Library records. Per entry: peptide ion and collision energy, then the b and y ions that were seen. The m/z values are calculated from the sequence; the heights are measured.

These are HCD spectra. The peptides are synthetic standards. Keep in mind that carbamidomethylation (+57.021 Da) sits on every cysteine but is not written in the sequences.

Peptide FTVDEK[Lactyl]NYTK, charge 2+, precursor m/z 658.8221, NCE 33
    147.1128:30 y1+
    248.1605:11 y2+
    249.1234:37 b2+
    411.2238:16 y3+
    463.2187:5 b4+
    485.2298:2 y7++
    525.2667:23 y4+
    534.7640:4 y8++
    725.3828:26 y5+
    854.4254:33 y6+
    969.4524:100 y7+
    1068.5208:73 y8+
    1169.5685:26 y9+

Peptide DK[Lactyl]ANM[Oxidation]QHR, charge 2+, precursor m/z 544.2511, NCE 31
    175.1190:43 y1+
    294.1396:1 y4++
    312.1779:30 y2+
    316.1503:79 b2+
    351.1610:5 y5++
    386.6796:14 y6++
    387.1874:42 b3+
    440.2365:19 y3+
    486.7376:29 y7++
    501.2303:9 b4+
    587.2719:14 y4+
    648.2657:2 b5+
    701.3148:48 y5+
    772.3519:100 y6+
    776.3243:1 b6+
    913.3832:4 b7+

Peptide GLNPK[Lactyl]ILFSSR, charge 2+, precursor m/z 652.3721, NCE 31
    171.1128:35 b2+
    175.1190:91 y1+
    285.1557:11 b3+
    349.1830:17 y3+
    461.7715:3 y7++
    496.2514:28 y4+
    510.2979:100 y8++
    567.3193:9 y9++
    582.3246:4 b5+
    609.3355:43 y5+
    695.4086:2 b6+
    722.4196:37 y6+
    808.4927:1 b7+
    922.5356:11 y7+
    955.5612:1 b8+
    1019.5884:71 y8+
    1133.6313:9 y9+

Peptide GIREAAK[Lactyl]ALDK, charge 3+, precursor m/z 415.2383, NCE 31
    147.1128:57 y1+
    164.1106:1 b3++
    171.1128:6 b2+
    188.1155:1 y3++
    228.6319:1 b4++
    262.1397:73 y2+
    299.6690:5 b6++
    323.6921:15 y5++
    327.2139:15 b3+
    359.2107:13 y6++
    375.2238:42 y3+
    399.7271:13 b7++
    446.2609:100 y4+
    456.2565:9 b4+
    527.2936:23 b5+
    537.3011:35 y9++
    598.3307:28 b6+
    646.3770:47 y5+
    788.4512:4 y7+
    798.4468:11 b7+
    869.4839:5 b8+

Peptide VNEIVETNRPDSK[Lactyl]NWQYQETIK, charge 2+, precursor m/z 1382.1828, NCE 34
    147.1128:25 y1+
    214.1186:39 b2+
    260.1969:23 y2+
    343.1612:100 b3+
    361.2445:51 y3+
    456.2453:23 b4+
    490.2871:35 y4+
    618.3457:25 y5+
    781.4091:45 y6+
    909.4677:13 y7+
    927.9527:16 b15++
    1055.5480:30 b9+
    1095.5470:12 y8+
    1267.6277:62 b11+
    1496.7380:10 y11+
    1554.7759:15 b13+
    1668.8187:22 b14+
    1854.8981:9 b15+
    1982.9567:15 b16+

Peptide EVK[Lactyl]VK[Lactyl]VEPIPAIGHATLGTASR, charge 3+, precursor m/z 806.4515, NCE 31
    175.1190:27 y1+
    229.1183:16 b2+
    333.1881:1 y3+
    429.2344:51 b3+
    434.2358:4 y4+
    491.2572:9 y5+
    528.3028:11 b4+
    542.2989:3 y11++
    604.3413:10 y6+
    626.3439:100 y13++
    682.8859:1 y14++
    705.3890:16 y7+
    728.4189:1 b5+
    731.4122:17 y15++
    776.4261:9 y8+
    795.9335:12 y16++
    821.4642:1 b14++
    827.4873:1 b6+
    845.4678:12 y17++
    907.5065:2 b16++
    913.4850:9 y9+
    945.5258:19 y18++
    956.5299:1 b7+
    970.5065:25 y10+
    995.0600:9 y19++
    1053.5826:2 b8+
    1078.6017:3 b20++
    1083.5906:6 y11+
    1154.6277:4 y12+
    1251.6804:46 y13+
    1364.7645:1 y14+
    1461.8173:10 y15+
    1590.8599:2 y16+

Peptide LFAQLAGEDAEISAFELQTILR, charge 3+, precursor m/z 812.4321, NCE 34
    175.1190:58 y1+
    261.1598:29 b2+
    288.2030:24 y2+
    332.1969:9 b3+
    401.2871:12 y3+
    460.2554:20 b4+
    502.3347:48 y4+
    573.3395:15 b5+
    630.3933:56 y5+
    644.3766:23 b6+
    743.4774:69 y6+
    803.4278:7 y14++
    830.4407:13 b8+
    872.5200:90 y7+
    945.4677:13 b9+
    1016.5048:15 b10+
    1019.5884:100 y8+
    1052.5497:22 y19++
    1090.6255:48 y9+
    1145.5474:30 b11+
    1177.6576:91 y10+
    1290.7416:21 y11+

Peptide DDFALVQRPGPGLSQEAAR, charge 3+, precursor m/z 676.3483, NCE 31
    175.1190:32 y1+
    231.0612:9 b2+
    246.1561:3 y2+
    317.1932:2 y3+
    378.1296:29 b3+
    416.2196:18 y8++
    446.2358:35 y4+
    449.1667:12 b4+
    464.7460:1 y9++
    493.2567:1 y10++
    550.2802:1 b10++
    562.2507:8 b5+
    619.8336:12 y12++
    627.3173:8 b12++
    683.8593:40 b13++
    683.8629:40 y13++
    733.3972:100 y14++
    774.4105:15 y7+
    789.9391:60 y15++
    791.4046:26 b15++
    825.4577:54 y16++
    898.9919:9 y17++
    928.4847:1 y9+
    945.4789:3 b8+
    1082.5588:20 y11+
    1253.6273:4 b12+

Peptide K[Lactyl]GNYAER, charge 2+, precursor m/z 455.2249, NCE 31
    175.1190:24 y1+
    258.1448:21 b2+
    269.6346:1 y4++
    304.1616:6 y2+
    355.1668:3 y6++
    372.1878:26 b3+
    375.1987:37 y3+
    535.2511:5 b4+
    538.2620:33 y4+
    606.2882:1 b5+
    652.3049:61 y5+
    709.3264:100 y6+
    735.3308:1 b6+

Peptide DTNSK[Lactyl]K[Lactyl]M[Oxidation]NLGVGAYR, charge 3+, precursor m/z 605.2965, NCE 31
    175.1190:31 y1+
    217.0819:20 b2+
    233.6241:2 y4++
    331.1248:6 b3+
    338.1823:7 y2+
    368.2110:1 y7++
    409.2194:5 y3+
    409.6982:1 b6++
    418.1569:2 b4+
    466.2408:49 y4+
    483.2159:4 b7++
    498.7502:1 y9++
    540.2373:3 b8++
    565.3093:22 y5+
    598.8082:1 y10++
    618.2729:8 b5+
    622.3307:100 y6+
    625.2901:2 b10++
    698.8663:1 y11++
    703.3350:3 b12++
    735.4148:9 y7+
    738.8536:1 b13++
    818.3890:5 b6+
    820.3853:1 b14++
    849.4577:12 y8+
    965.4244:1 b7+
    996.4931:3 y9+
    1079.4674:3 b8+
    1196.6093:1 y10+
    1249.5729:1 b10+
    1396.7253:1 y11+

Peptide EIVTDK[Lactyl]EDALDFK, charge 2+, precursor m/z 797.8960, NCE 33
    147.1128:61 y1+
    243.1339:93 b2+
    294.1812:52 y2+
    342.2024:12 b3+
    409.2082:35 y3+
    593.3293:74 y5+
    708.3563:41 y6+
    837.3989:22 y7+
    1037.5150:40 y8+
    1152.5419:39 y9+
    1253.5896:100 y10+
    1352.6580:39 y11+

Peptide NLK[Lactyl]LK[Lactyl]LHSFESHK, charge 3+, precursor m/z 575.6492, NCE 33
    147.1128:26 y1+
    228.1343:26 b2+
    284.1717:13 y2+
    371.2037:21 y3+
    428.2504:31 b3+
    436.2065:10 y7++
    492.7485:7 y8++
    500.2463:4 y4+
    592.8066:37 y9++
    647.3148:10 y5+
    649.3486:79 y10++
    721.3879:4 b11++
    734.3468:41 y6+
    749.4066:100 y11++
    805.9487:7 y12++
    871.4057:40 y7+
    984.4897:32 y8+
    1184.6058:20 y9+
    1297.6899:5 y10+
    1441.7686:3 b11+